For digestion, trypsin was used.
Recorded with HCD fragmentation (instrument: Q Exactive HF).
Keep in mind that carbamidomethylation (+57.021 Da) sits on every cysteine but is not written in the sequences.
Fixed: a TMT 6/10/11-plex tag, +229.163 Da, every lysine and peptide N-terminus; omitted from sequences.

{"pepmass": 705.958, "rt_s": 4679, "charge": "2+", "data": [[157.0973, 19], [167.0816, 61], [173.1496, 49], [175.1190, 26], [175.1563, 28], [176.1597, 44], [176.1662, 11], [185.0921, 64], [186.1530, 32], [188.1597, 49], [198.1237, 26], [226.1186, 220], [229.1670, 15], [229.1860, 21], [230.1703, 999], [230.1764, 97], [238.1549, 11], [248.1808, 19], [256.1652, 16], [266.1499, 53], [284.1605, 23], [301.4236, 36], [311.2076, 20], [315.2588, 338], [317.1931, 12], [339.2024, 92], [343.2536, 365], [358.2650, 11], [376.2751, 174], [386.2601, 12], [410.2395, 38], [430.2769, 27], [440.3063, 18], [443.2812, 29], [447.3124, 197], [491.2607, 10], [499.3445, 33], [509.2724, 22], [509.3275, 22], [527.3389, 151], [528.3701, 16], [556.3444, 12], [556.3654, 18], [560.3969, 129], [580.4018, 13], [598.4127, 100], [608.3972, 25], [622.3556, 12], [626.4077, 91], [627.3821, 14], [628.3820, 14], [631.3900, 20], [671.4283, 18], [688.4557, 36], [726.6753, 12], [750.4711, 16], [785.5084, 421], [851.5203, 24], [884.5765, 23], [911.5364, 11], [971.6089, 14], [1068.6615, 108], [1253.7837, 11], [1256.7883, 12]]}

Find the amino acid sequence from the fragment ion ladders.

Since the precursor at m/z 705.958 has charge 2+, its neutral mass is 1409.901 Da.

y-ion series, C-terminus onward, starting at 19.018 (water plus a proton):
y1 376.2751: +357.2573 = K(+229.16)
y2 447.3124: +71.0373 = A
y3 560.3969: +113.0845 = L/I
y4 688.4557: +128.0588 = Q
y5 785.5084: +97.0527 = P
y6 884.5765: +99.0681 = V
y7 971.6089: +87.0324 = S
y8 1068.6615: +97.0526 = P
Last y ion to whole peptide (MH+): 342.25 = L/I with the terminal +229.16

b series from the N-terminal end, starting value H+ (1.007):
b1 343.2536: +342.2463 = L/I with the terminal +229.16
b2 440.3063: +97.0527 = P
b3 527.3389: +87.0326 = S
b4 626.4077: +99.0688 = V
b6 851.5203: +225.1126 = a gap consistent with P + Q
Last b -> MH+ - H2O (whole peptide): 541.38 = residues left unassigned

The peptide matched here is LPSVPQIAK; its mass is calculated as 1409.901 Da. The steps do not tell L from I, so the letters chosen there are not shown by the ladders.

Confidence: 0.99
Fragment ions: 376.2751 y1; 447.3124 y2; 560.3969 y3; 688.4557 y4; 785.5084 y5; 884.5765 y6; 971.6089 y7; 1068.6615 y8; 343.2536 b1; 440.3063 b2; 527.3389 b3; 626.4077 b4; 851.5203 b6; 358.2650 y1-H2O; 671.4283 y4-NH3; 509.3275 b3-H2O; 608.3972 b4-H2O; 315.2588 a1; 499.3445 a3; 598.4127 a4; 157.0973 internal-PS-CO; 167.0816 internal-PS-H2O; 185.0921 internal-PS; 198.1237 internal-PQ-CO; 226.1186 internal-PQ; 266.1499 internal-PSV-H2O; 284.1605 internal-PSV; 339.2024 internal-PQI; 410.2395 internal-PQIA; 509.2724 internal-PSVPQ; 622.3556 internal-PSVPQI; 230.1703 whole tag